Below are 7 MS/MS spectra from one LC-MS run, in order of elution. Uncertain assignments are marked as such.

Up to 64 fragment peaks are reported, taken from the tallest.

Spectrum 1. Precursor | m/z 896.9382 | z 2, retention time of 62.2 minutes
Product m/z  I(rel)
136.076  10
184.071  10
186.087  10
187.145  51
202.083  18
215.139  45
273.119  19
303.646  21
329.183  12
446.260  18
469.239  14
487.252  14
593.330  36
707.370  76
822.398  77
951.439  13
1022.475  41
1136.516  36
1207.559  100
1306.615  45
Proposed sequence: TLNSAVANAEN(+0.98)NFGLEK, probability 70%; or TLNSAVANAENN(+0.98)FGLEK, probability 25%
The peaks do not settle the modification site.
Annotation for the leading candidate:
1207.56 → y11
822.40 → y7
707.37 → y6
187.15 → a2
215.14 → b2
1306.62 → y12
1022.48 → y9
593.33 → y5
1136.52 → y10
273.12 → NSA internal
446.26 → y4
202.08 → NS internal
469.24 → b5-18
487.25 → b5
951.44 → y8
329.18 → b3
184.07 → NS-18 internal
186.09 → AN internal

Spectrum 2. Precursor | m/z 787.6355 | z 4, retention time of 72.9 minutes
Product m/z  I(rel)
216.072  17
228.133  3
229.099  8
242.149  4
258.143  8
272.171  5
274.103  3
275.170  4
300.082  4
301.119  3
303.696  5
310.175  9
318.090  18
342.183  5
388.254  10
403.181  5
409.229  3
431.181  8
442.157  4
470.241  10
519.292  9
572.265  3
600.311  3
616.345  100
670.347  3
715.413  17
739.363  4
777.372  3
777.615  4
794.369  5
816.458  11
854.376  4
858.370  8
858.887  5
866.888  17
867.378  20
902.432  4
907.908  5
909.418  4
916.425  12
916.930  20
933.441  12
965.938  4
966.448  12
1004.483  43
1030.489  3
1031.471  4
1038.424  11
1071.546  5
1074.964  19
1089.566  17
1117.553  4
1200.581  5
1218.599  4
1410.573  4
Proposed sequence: DSDIKSYNDIAGHSTQVVQGN(+0.98)TTVPMLQK, probability 85%; or other, probability 15%
Mass error: -1.9 ppm; Backbone bonds with an ion: 13 of 28; Stretches of unproven order: D1-D3, K5-D9, I10-Q16, G20-T22, Q28-K29
Annotation:
616.35 → y5
916.93 → b17^2+ 13C
318.09 → b3
715.41 → y6
866.89 → b16^2+
1089.57 → y10
916.43 → b17^2+
1038.42 → b9
816.46 → y7
388.25 → y3
470.24 → PMLQ internal
519.29 → y4
229.10 → PM internal
858.37 → b16-17^2+
258.14 → y2-17
431.18 → b4
1200.58 → y11-17
342.18 → PML internal
1071.55 → y10-18
907.91 → b17-17^2+
403.18 → a4
242.15 → LQ internal
300.08 → b3-18
965.94 → b18^2+
275.17 → y2
600.31 → y11-18^2+
228.13 → QV internal
274.10 → GN(+0.98)T internal

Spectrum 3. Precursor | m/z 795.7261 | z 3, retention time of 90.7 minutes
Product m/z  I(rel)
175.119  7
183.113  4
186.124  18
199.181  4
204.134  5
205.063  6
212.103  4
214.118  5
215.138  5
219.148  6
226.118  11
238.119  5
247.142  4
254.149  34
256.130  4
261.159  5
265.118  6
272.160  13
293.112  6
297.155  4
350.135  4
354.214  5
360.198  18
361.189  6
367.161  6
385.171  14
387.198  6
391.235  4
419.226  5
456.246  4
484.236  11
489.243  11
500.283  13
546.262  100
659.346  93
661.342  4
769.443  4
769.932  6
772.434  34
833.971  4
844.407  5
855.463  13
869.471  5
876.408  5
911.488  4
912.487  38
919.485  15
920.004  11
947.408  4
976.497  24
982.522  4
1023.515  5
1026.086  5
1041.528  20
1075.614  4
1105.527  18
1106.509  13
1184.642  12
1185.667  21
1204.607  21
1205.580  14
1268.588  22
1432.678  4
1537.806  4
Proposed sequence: GTIFVNPGTEVYEGM(+15.99)IIGENAR via the M+2 peak, probability 95%
Backbone bonds with an ion: 12 of 21; Stretches of unproven order: G1-I3, V5-N6, P7-V11, G14-M15, N20-A21
Annotation:
546.26 → y5
659.35 → y6
912.49 → y9-64
254.15 → b3-18
772.43 → y7
976.50 → y9
1268.59 → y11
1041.53 → y10-64
360.20 → y3
1105.53 → y10
186.12 → VN-28 internal
385.17 → PGTE internal
272.16 → b3
500.28 → b5-18
855.46 → y8-64
489.24 → y4
484.24 → PGTEV internal
175.12 → y1
265.12 → y5-17^2+
219.15 → FV-28 internal
205.06 → GM(+15.99) internal
293.11 → YE internal
261.16 → IF internal
214.12 → VN internal
238.12 → PGT-18 internal
876.41 → y16^2+
419.23 → b4
215.14 → TI internal
256.13 → PGT internal
247.14 → FV internal
391.24 → a4
350.14 → YEG internal
212.10 → NP internal

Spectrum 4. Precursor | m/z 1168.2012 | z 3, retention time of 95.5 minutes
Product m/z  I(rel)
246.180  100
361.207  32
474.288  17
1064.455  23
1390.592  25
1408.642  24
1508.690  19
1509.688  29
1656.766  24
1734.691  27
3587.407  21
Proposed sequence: LDSYASSHTTPDDLDDIFTSGNHN(+0.98)NFYLDVK, probability 20%; or LDSYASSHTTPDDLDDIFTSGN(+0.98)HNNFYLDVK, probability 20%; or LDSYASSHTTPDDLDDIFTSGNHNN(+0.98)FYLDVK, probability 20%; or other, probability 40%
Annotation for the leading candidate:
246.18 → y2
361.21 → y3
1509.69 → y13
1408.64 → y12
1656.77 → y14
474.29 → y4

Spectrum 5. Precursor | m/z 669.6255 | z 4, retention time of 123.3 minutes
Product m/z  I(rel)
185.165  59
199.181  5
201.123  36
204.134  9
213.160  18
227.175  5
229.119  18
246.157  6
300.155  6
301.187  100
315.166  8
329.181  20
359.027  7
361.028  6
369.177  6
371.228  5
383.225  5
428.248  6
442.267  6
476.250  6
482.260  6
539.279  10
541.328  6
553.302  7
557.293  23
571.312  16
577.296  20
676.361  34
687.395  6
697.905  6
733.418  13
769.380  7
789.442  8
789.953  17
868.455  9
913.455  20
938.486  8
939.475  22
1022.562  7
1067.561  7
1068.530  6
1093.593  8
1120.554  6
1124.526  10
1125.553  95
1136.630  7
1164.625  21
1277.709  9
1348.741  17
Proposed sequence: ISNLADDLALALAAQDVRIEAPIPGK via the M+1 peak, probability 90%
Backbone bonds with an ion: 7 of 25; Stretches of unproven order: I1-S2, A5-A9, L10-A11, L12-I23, G25-K26
Annotation:
301.19 → y3
201.12 → b2
913.46 → b9
204.13 → y2
315.17 → b3
789.44 → y15^2+
1022.56 → y20-17^2+
300.16 → LAD internal
428.25 → b4
482.26 → b5-17

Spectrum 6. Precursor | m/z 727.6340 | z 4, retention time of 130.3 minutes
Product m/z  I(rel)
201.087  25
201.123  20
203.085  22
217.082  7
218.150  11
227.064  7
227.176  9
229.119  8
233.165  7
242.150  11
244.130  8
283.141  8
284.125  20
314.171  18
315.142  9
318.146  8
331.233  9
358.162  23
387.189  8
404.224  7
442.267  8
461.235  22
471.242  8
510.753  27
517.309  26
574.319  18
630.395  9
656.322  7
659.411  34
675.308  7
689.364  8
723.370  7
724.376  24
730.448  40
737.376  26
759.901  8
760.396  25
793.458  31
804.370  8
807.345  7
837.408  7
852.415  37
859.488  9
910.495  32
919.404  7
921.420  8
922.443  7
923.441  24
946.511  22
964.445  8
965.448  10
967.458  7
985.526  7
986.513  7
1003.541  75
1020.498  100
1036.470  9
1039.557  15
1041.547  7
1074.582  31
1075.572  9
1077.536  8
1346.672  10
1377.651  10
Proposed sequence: ATYTQEQVDKIVAAMALAGSEASLQLAK, probability 90%
Mass error: +0.3 ppm; Backbone bonds with an ion: 12 of 27; Stretches of unproven order: A1-V8, K10-A13, M15-L17, S23-Q25, A27-K28
Annotation:
1003.54 → y10
730.45 → y7
852.42 → b16-17^2+
659.41 → y6
1074.58 → y11
724.38 → b13^2+
946.51 → y9
201.12 → y2-17
218.15 → y2
242.15 → VAA internal
859.49 → y8
331.23 → y3
1036.47 → b9
759.90 → b14^2+
442.27 → y4-17
318.15 → b3-18
921.42 → b8
986.51 → y10-17
723.37 → parent-17^4+
985.53 → y10-18

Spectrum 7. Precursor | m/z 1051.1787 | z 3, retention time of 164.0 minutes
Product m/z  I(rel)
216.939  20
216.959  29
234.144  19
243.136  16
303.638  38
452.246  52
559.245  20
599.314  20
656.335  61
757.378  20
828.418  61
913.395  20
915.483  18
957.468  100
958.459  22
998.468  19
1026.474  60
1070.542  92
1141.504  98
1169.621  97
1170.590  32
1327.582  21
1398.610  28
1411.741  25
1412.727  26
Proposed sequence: SAERDPEQIDWAADGVEIVLEATGFFASK, probability 99%
Mass error: -0.1 ppm; Backbone bonds with an ion: 16 of 28; Stretches of unproven order: S1-D5, P6-Q8, A13-V16, E17-I18, F26-A27, S28-K29
Annotation:
957.47 → y9
1141.50 → b10
1169.62 → y11
1070.54 → y10
656.34 → y6
828.42 → y8
1026.47 → b9
452.25 → y4
1398.61 → b12
1411.74 → y13
1327.58 → b11
757.38 → y7
559.25 → b5
599.31 → y5
913.40 → b8
234.14 → y2

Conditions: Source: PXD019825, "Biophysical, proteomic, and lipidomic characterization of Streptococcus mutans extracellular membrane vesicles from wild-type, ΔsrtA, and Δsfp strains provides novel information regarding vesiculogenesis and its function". Species: Streptococcus mutans serotype C. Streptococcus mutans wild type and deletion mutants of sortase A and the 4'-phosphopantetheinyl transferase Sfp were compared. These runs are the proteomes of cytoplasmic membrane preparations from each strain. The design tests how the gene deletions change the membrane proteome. Sample details: material: cytoplasmic membrane; medium: Terleckyj defined medium; genotype: srtA deletion. The digest was prepared with trypsin. MS instrument: Q Exactive HF.